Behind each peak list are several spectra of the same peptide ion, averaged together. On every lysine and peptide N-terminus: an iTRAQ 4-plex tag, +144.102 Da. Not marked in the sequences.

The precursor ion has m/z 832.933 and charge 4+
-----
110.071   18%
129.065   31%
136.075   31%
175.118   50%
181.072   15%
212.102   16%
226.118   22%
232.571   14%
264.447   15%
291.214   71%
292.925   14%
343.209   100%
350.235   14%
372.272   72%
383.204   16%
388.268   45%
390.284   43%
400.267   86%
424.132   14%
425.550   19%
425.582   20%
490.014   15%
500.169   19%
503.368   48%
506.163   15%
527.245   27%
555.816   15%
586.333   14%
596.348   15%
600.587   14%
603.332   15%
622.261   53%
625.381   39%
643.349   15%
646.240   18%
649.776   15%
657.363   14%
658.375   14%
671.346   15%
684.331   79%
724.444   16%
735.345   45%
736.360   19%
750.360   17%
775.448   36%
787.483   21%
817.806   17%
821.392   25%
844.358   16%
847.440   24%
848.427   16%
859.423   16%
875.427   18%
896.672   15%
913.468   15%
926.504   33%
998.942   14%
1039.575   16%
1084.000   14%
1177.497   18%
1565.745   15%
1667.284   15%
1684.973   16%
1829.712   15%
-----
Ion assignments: 110.071 imm. H, 136.075 imm. Y, 175.118 y1+, 343.209 y3+, 372.272 a3+, 400.267 b3+, 527.245 internal-PQVSD, 625.381 b5+, 684.331 y6+, 724.444 b6+, 750.360 y12++, 821.392 y7+, 875.427 y14++, 926.504 b8+, 1039.575 b9+
Candidate: VGVPQVSDLAAEAVVLHYTDWLHPEDPAR
Estimated probability: 0.90
Calculated monoisotopic mass: 3327.7010 Da
Explained intensity: 38%

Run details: Source species: Plasmodium falciparum. MS2 fragmentation method: HCD.